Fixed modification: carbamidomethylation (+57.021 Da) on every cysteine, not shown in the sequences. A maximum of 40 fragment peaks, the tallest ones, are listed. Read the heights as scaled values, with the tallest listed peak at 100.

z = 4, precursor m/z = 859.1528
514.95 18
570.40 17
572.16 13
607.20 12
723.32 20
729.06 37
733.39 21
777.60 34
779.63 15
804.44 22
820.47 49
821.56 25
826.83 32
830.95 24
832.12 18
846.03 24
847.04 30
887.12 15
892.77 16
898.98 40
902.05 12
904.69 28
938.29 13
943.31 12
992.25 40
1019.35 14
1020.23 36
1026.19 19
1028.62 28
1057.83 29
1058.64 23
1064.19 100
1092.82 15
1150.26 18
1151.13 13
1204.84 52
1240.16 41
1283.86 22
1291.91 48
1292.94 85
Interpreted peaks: 514.95 = y10^2 | 723.32 = b6 | 729.06 = y19^3 | 733.39 = y7 | 820.47 = y8 | 821.56 = y8 isotope | 826.83 = b21^3 | 1019.35 = y18^2 | 1026.19 = b27^3 | 1028.62 = y10 | 1092.82 = y19^2 | 1150.26 = y20^2 | 1291.91 = y23^2
Rank 1: LK[+4.0251]SEFNEPGEDFTEVHQNWNAHSSASEHAK[+4.0251] - probable
Molecular formula: C148H205[2H]8N43O52; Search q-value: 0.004; From protein: H/ACA ribonucleoprotein complex non-core subunit NAF1 (NAF1, Q96HR8); Protein positions: 337-366; Protein's organism: Homo sapiens

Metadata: Material from Homo sapiens was analysed. Sample details: strain: Flp-In T-REx 293; material: cells; time: 3 h induction. The protein sample was treated with trypsin for digestion. Analysis was carried out on LTQ Orbitrap Elite. Fragment masses are of low resolution, good to about 0.5 m/z.